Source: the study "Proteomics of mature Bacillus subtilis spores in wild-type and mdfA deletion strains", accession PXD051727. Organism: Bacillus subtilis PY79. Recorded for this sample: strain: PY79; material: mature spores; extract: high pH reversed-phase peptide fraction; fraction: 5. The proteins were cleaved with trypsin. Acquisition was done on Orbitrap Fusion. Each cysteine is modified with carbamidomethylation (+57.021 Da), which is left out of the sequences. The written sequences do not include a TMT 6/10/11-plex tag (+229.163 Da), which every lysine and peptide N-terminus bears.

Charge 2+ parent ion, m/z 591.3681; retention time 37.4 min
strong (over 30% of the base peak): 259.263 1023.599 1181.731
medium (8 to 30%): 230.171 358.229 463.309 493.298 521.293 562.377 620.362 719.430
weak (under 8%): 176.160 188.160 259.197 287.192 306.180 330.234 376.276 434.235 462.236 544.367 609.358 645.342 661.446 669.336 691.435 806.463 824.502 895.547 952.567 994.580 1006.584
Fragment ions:
376.276 → y1
463.309 → y2
562.377 → y3
661.446 → y4
824.502 → y5
895.547 → y6
287.192 → b1
358.229 → b2
521.293 → b3
620.362 → b4
719.430 → b5
806.463 → b6
544.367 → y3-H2O
259.197 → a1
330.234 → a2
493.298 → a3
691.435 → a5
1181.731 → parent
230.171 → tag ion
Leading candidate: GAYVVSK
Match confidence: very strong
Share of listed intensity explained: 61%; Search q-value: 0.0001; Taxon: Bacillus subtilis; Precursor neutral mass: 1180.722 Da; Order taken from the database: none